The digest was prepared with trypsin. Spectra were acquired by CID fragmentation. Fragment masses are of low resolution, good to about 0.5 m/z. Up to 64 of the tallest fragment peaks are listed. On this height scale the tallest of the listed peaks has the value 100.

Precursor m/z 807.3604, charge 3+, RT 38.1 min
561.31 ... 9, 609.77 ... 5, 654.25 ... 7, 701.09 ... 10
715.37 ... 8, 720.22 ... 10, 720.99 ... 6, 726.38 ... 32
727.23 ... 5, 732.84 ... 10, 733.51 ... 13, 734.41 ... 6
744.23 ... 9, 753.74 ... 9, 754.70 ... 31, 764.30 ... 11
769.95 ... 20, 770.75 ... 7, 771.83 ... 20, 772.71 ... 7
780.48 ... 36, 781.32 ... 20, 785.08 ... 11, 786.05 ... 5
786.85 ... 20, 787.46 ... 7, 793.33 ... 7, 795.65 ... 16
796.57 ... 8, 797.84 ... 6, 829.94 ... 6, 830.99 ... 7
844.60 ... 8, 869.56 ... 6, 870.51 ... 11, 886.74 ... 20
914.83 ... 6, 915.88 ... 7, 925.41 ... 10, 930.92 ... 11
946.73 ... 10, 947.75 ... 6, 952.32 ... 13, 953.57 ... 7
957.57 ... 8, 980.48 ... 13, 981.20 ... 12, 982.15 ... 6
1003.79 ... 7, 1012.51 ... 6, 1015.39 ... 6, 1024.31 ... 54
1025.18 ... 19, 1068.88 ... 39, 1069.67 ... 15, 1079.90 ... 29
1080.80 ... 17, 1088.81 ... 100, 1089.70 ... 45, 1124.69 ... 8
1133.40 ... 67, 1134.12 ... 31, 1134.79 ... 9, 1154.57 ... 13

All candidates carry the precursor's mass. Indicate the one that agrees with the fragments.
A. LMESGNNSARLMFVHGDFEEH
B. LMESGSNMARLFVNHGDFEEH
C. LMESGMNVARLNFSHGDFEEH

Final answer: C, LMESGMNVARLNFSHGDFEEH. Count the b and y ions that match: 13 for A, 13 for B and 18 for C.

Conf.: very strong
Fragment ions: y19^2 (1088.81) | b20^2 (1133.40) | y18^2 (1024.31) | b19^2 (1068.88) | y19^3 (726.38) | y15^2 (886.74) | y20^3 (769.95) | y17^2 (980.48) | y16^2 (952.32) | y6 (733.51) | y7 (870.51) | b17^2 (930.92) | b13^2 (732.84) | y4 (561.31) | y8 (957.57) | y6-18 (715.37) | y6 M+1 (734.41)